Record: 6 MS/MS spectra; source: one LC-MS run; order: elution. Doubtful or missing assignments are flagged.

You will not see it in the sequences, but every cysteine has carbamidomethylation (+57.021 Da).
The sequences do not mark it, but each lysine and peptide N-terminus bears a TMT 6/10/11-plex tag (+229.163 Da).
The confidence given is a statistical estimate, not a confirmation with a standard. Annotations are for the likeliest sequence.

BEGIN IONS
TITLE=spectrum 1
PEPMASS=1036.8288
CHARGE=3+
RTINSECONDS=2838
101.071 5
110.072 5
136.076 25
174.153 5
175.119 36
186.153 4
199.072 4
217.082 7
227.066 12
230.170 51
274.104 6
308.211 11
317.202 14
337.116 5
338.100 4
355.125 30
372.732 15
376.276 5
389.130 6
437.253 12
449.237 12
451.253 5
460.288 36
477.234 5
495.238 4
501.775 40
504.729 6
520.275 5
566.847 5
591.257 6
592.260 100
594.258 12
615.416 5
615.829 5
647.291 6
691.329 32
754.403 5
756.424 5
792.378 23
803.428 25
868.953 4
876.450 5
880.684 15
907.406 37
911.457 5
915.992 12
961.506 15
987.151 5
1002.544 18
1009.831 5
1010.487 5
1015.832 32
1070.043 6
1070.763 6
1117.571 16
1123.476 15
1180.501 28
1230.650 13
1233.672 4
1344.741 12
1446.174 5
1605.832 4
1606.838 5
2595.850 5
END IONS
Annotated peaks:
592.260: b3
230.170: intact tag
907.406: b6
175.119: y1
691.329: b4
1180.501: b9
136.076: imm. Y
792.378: b5
1002.544: y6-CH4SO
1117.571: y7-CH4SO
1123.476: b8
317.202: b1
1230.650: y8-CH4SO
449.237: a2
389.130: int. DTDG
274.104: int. TDG
615.416: y3-CH4SO
477.234: b2
First choice: SCDVTDTDGIASSYLIDEEEM(+15.99)KR, 0.90

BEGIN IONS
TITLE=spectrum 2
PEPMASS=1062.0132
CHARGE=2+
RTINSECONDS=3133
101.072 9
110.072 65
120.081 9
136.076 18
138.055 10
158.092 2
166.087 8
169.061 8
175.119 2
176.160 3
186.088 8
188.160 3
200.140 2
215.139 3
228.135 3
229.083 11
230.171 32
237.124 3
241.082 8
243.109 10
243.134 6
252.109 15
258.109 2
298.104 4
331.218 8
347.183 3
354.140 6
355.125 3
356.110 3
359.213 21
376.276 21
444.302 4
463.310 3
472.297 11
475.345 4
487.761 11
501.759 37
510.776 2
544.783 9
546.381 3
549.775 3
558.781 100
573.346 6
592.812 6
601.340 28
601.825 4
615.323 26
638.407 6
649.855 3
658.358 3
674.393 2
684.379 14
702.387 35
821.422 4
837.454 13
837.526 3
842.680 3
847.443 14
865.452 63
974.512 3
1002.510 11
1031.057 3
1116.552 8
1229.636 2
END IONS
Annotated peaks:
110.072: imm. H
865.452: b5
702.387: b4
230.171: intact tag
601.340: b3
615.323: b8 2+
359.213: b1
136.076: imm. Y
252.109: int. HN
847.443: b5-H2O
684.379: b4-H2O
837.454: a5
472.297: b2
1002.510: b6
243.109: int. GGQ
120.081: imm. F
101.072: imm. Q
331.218: a1
1116.552: b7
166.087: y1
186.088: int. GQ
243.134: int. IE
573.346: a3
444.302: a2
215.139: int. IE-CO
228.135: int. NL
974.512: a6
258.109: int. QE
1229.636: b8
200.140: int. NL-CO
158.092: int. GQ-CO
674.393: a4
First choice: EIETYHNLLEGGQEDF, 0.99

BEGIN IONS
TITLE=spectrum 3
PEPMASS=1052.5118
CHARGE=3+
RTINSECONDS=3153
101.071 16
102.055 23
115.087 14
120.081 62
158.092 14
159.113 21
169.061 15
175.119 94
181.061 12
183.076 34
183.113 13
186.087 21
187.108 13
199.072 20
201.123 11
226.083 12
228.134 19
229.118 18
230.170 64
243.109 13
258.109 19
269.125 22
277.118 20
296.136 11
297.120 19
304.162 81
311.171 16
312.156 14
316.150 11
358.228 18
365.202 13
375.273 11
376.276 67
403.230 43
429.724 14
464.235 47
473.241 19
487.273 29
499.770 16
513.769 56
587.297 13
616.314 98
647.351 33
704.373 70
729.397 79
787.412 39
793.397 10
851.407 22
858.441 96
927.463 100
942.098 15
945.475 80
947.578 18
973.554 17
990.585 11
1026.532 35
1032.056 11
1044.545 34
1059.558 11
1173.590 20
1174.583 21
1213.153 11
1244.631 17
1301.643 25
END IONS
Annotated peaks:
927.463: b6-H2O
616.314: b3
858.441: b5
175.119: y1
304.162: y2
945.475: b6
729.397: b4
704.373: y6
230.170: intact tag
120.081: imm. F
403.230: y3
787.412: y7-CH4SO
1026.532: b7-H2O
1044.545: b7
647.351: y5
487.273: b2
1301.643: b10
102.055: imm. E
851.407: y7
186.087: int. QG
1174.583: b8 M+1
159.113: int. SV-CO
1173.590: b8
277.118: int. FE
258.109: int. EAG
228.134: int. VQ
473.241: int. PFVE
229.118: int. VE
358.228: b1
1244.631: b9
101.071: imm. Q
158.092: y1-NH3
243.109: int. QGG
187.108: int. SV
201.123: int. VE-CO
316.150: int. ESV
First choice: QEELESVEAGVQGGAFEGTR(+0.98)M(+15.99)GPFVER, 0.55; else QEELESVEAGVQ(+0.98)GGAFEGTRM(+15.99)GPFVER, 0.30; else something else, 0.15

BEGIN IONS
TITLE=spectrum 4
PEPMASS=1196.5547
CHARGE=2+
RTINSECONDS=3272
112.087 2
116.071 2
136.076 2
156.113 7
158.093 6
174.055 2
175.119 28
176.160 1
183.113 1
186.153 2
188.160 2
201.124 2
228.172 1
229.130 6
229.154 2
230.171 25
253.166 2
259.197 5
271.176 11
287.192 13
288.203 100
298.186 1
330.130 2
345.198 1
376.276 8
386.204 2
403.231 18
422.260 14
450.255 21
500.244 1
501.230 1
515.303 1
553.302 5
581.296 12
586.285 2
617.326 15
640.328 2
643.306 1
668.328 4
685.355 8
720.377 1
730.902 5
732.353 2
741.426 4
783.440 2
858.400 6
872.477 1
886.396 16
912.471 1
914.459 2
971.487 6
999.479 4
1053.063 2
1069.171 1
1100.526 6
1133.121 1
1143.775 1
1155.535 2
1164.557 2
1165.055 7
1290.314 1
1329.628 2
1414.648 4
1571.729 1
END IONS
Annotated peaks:
288.203: y2
175.119: y1
230.171: intact tag
450.255: b2
403.231: y3
886.396: b5
617.326: y5
422.260: a2
287.192: b1
581.296: b3
271.176: y2-NH3
158.093: y1-NH3
858.400: a5
971.487: a6
1100.526: b7
259.197: a1
553.302: a3
668.328: b4
999.479: b6
1414.648: b10
1164.557: precursor-CH4SO 2+
136.076: imm. Y
112.087: imm. R-NH3
914.459: y8-CH4SO
1329.628: y12-CH4SO
732.353: y6
386.204: y3-NH3
330.130: int. DVD
501.230: y4-NH3
500.244: y4-H2O
First choice: GYMSW(+31.99)ITQGEVM(+15.99)DVDDLR, 0.90

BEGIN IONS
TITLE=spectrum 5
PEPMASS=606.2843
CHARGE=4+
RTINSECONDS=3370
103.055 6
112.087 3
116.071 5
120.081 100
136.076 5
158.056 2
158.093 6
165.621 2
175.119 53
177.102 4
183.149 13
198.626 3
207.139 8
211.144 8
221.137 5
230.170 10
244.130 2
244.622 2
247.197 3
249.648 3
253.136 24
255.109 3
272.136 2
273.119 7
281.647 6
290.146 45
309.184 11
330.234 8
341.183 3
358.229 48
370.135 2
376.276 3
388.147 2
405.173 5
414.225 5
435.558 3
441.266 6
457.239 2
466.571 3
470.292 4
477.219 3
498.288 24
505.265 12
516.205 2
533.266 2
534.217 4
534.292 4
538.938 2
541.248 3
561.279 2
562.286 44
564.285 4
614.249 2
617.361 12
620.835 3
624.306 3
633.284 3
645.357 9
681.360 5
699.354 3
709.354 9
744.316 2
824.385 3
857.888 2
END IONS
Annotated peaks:
120.081: imm. F
175.119: y1
358.229: b1
290.146: y2
562.286: b3
498.288: b3-CH4SO
183.149: int. PL-CO
505.265: b2
230.170: intact tag
645.357: b4-CH4SO
709.354: b4
330.234: a1
211.144: int. PL
273.119: y2-NH3
158.093: y1-NH3
441.266: b2-CH4SO
136.076: imm. Y
681.360: a4
405.173: y3
534.292: a3
534.217: y4
633.284: y5
112.087: imm. R-NH3
516.205: y4-H2O
744.316: y6-NH3
388.147: y3-NH3
272.136: y2-H2O
614.249: y10 2+
First choice: QM(+15.99)GFPLIYVEAEQVEDDR and a calcium ion in place of two protons (+37.947 Da), position not fixed by the fragments, 0.90

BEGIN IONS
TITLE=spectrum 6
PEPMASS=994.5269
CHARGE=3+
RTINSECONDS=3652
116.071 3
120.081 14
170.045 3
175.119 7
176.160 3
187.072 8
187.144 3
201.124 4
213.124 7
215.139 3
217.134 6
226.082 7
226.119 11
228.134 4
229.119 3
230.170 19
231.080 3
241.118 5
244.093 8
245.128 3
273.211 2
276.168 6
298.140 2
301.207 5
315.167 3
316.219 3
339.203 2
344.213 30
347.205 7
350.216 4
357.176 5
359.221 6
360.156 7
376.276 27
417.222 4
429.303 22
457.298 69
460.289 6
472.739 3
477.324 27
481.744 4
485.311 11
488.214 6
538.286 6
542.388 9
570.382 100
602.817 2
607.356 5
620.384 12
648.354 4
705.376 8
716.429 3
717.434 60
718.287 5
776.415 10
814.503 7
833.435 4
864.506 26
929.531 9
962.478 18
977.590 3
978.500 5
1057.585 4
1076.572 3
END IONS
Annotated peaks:
570.382: b3
457.298: b2
717.434: y4
344.213: b1
477.324: y2
376.276: y1
864.506: y5
429.303: a2
230.170: intact tag
120.081: imm. F
620.384: y3
929.531: b6
542.388: a3
244.093: int. DQ
360.156: int. PFD
213.124: int. PE(+14.02)-CO
814.503: b5
217.134: int. PF-CO
488.214: int. PFDQ
359.221: y4 2+
241.118: int. PE(+14.02)
357.176: int. LNE
350.216: y4-H2O 2+
1057.585: b7
201.124: int. ID-CO
228.134: int. LN
187.144: int. TI-CO
215.139: int. TI
229.119: int. ID
977.590: y6
316.219: a1
245.128: int. PF
First choice: NIIPFDQM(+15.99)TIDDLNEIFPE(+14.02)TK, 0.90

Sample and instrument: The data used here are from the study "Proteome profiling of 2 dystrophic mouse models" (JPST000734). The sample analysed here came from Mus musculus. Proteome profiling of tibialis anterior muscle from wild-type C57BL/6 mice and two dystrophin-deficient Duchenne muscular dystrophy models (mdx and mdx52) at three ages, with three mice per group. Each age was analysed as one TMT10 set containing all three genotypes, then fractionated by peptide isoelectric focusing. Sample details: strain: C57BL/6 background; material: tibialis anterior muscle; health: mixed: healthy and Duchenne muscular dystrophy models; time: 80 weeks of age; multiplexed genotypes: wild type, mdx, mdx52 (3 mice each); fraction: IEF fraction 10. The proteins were cleaved with trypsin. Recorded with HCD fragmentation (instrument: Q Exactive).